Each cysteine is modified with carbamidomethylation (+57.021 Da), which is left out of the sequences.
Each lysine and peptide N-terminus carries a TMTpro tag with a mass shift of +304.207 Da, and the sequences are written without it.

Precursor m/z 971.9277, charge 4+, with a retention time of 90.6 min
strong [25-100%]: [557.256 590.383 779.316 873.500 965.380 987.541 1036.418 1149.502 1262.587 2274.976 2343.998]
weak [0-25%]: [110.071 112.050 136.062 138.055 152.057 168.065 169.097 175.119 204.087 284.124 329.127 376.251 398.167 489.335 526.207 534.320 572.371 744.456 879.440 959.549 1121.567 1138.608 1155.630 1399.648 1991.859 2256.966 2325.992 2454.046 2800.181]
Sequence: ALTPGENPACQS(ph)PGESMEGSTHLIAGEPSCMER
Chance of being right: 0.98
Runners-up: -
PTMs: phosphorylation on S12
Chemical formula: C149[13C]7H252N43[15N]2O60PS4
Mass error: -0.8 ppm
Bonds covered: 16 of 32
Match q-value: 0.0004
Taxon: Rattus norvegicus
Matched peaks:
110.07 immonium H
169.10 int(PA)
175.12 y1
284.12 int(PGE)
329.13 int(PAC)
376.25 b1
398.17 int(PGEN)
489.34 b2
572.37 b3-H2O
590.38 b3
744.46 b5
779.32 y6
873.50 b6
959.55 a7
965.38 y8
987.54 b7
1036.42 y9
1138.61 b9-NH3
1149.50 y10
1155.63 b9
1262.59 y11
1399.65 y12
1991.86 y18
2256.97 y21-H2O
2274.98 y21
2344.00 y22-H3PO4
2800.18 y26-H3PO4

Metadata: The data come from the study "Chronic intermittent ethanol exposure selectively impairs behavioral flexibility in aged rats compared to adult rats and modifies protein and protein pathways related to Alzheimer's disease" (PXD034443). The sample originates from Rattus norvegicus. Experimental condition: material: hippocampus; time: young adult (8 weeks old at start); extract: phosphopeptide enrichment; tmt mix: ethanol gavage and water gavage rats; fraction: 10. Enzyme: trypsin. For these measurements the instrument was Q Exactive HF.